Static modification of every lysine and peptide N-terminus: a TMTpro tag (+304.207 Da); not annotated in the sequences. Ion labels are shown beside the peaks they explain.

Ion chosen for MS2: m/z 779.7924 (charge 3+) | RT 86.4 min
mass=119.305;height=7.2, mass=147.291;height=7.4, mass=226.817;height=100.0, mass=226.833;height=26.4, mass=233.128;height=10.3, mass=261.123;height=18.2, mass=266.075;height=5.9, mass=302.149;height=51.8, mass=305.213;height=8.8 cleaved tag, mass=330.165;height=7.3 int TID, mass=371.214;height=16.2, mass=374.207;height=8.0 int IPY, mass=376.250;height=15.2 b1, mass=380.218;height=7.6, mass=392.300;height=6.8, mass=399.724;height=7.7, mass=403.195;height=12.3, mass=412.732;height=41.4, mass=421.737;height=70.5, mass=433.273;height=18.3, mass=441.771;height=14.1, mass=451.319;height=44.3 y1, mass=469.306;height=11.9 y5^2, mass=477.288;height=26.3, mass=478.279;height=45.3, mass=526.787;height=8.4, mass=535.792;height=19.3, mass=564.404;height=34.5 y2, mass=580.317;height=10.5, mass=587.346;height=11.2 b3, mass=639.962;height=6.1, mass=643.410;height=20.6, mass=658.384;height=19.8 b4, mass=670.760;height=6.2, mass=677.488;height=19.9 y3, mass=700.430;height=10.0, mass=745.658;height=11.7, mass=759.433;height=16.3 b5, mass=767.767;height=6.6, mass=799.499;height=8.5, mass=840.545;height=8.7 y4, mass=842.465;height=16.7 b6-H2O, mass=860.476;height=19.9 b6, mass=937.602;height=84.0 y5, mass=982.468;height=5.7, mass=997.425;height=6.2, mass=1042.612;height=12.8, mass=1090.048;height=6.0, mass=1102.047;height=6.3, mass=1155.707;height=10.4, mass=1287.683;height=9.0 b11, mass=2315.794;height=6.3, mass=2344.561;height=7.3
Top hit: APNATTIDAGAIPYLLK
Match confidence: 99%
Alternative assignments: none
Modifications: only the fixed ones; Chemical formula: C95[13C]14H179N21[15N]4O30; Theoretical neutral mass: 2336.3601 Da; Precursor error: -2.0 ppm; Intensity explained: 34%; Bonds covered: 11 of 16; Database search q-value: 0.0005; Organism: Bdellovibrio bacteriovorus; Precursor neutral mass: 2336.355 Da; Stretches of unproven order: P2-N3, I7-A11

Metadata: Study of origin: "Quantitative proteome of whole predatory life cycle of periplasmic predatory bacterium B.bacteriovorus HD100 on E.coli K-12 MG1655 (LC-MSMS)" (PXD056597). Species sampled: Bdellovibrio bacteriovorus HD100. The sample: strain: HD100 and K-12 MG1655; material: cell pellet; genotype: wild type; medium: Ca/HEPES buffer. Proteins were cut into peptides with trypsin. Instrument used: Orbitrap Fusion Lumos.